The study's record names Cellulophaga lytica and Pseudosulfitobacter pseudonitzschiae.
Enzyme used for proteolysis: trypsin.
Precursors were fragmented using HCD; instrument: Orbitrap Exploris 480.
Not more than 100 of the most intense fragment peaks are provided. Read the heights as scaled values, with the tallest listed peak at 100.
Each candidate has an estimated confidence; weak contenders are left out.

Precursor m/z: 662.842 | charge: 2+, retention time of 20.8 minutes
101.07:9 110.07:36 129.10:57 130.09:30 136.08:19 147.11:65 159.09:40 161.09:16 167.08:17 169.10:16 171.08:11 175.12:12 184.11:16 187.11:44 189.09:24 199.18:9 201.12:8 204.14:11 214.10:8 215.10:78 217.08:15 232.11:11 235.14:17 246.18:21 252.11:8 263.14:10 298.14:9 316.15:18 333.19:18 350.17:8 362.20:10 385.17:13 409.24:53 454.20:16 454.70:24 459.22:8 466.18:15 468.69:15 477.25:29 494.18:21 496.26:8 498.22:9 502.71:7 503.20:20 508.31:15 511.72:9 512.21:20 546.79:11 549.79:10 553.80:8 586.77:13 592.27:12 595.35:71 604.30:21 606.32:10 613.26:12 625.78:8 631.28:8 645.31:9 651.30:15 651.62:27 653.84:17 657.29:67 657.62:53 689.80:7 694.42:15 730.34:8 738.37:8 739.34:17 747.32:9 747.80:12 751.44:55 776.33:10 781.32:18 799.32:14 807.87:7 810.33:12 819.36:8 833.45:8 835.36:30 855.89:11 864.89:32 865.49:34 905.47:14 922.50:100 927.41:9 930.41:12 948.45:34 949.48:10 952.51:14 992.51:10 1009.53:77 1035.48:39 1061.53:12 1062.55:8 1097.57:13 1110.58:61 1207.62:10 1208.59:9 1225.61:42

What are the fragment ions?
129.10 [y1-H2O], 130.09 [y1-NH3], 136.08 [imm. Y], 147.11 [y1], 161.09 [int(TS-CO)], 171.08 [int(TS-H2O)], 187.11 [a2], 189.09 [int(TS)], 215.10 [b2], 217.08 [int(DT)], 235.14 [int(VY-CO)], 246.18 [y2], 263.14 [int(VY)], 298.14 [b3-H2O], 316.15 [b3], 350.17 [int(SVY)], 385.17 [b4-H2O], 409.24 [y3], 496.26 [y10-H2O^2], 508.31 [y4], 546.79 [y11-H2O^2], 595.35 [y5], 604.30 [y12-H2O^2], 613.26 [b7-H2O], 653.84 [p-H2O^2], 694.42 [y6], 730.34 [b8], 751.44 [y7], 865.49 [y8], 905.47 [y9-NH3], 922.50 [y9], 992.51 [y10-NH3], 1009.53 [y10], 1110.58 [y11], 1208.59 [y12-NH3], 1225.61 [y12]

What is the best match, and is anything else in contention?
VDTSGNGVSVYVK (99%)
Further peaks fit a co-eluting peptide: QMGGHFGTHSLNEDGSWK, 3+, precursor 663.30. Ions: 333.19 [y2], 477.25 [y4], 592.27 [y5], 835.36 [y7], 1035.48 [y9]